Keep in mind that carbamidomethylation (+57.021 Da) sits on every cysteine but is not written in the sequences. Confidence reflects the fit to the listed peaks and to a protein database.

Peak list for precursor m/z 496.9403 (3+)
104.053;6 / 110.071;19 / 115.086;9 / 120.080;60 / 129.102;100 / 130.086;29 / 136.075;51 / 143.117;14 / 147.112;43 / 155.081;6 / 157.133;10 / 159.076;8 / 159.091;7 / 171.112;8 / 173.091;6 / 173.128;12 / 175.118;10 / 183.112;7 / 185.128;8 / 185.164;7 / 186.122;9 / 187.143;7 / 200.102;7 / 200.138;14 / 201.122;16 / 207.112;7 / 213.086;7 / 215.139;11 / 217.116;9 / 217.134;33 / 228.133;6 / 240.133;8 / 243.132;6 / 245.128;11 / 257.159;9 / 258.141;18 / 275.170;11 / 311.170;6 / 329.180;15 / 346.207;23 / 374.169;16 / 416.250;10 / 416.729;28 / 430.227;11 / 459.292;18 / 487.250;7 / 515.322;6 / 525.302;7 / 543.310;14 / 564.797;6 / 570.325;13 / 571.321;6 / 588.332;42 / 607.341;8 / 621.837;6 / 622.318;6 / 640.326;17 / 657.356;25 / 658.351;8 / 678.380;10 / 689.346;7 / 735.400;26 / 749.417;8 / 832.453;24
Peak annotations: 147.112 is y1; 275.170 is y2; 346.207 is y3; 459.292 is y4; 588.332 is y5; 735.400 is y6; 832.453 is y7; 416.729 is y7^2; 200.138 is b2; 329.180 is b3; 430.227 is b4; 543.310 is b5; 657.356 is b6; 129.102 is y1-18; 130.086 is y1-17; 257.159 is y2-18; 258.141 is y2-17; 570.325 is y5-18; 183.112 is b2-17; 311.170 is b3-18; 525.302 is b5-18; 640.326 is b6-17; 157.133 is internal IA-28; 185.128 is internal IA; 187.143 is internal TL-28; 200.102 is internal AQ; 215.139 is internal TL; 217.134 is internal PF-28; 228.133 is internal LN; 243.132 is internal EI; 245.128 is internal PF; 374.169 is internal PFE; 487.250 is internal PFEI; 120.080 is F immonium
Proposed peptide: AKETLNPFEIAQK - 0.99
Mods: none; Formula: C67H109N17O21; Share of listed intensity explained: 69%; Cleavages seen: 11 of 12; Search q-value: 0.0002

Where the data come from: Protein cleavage by trypsin. Acquisition: HCD on Q Exactive Plus.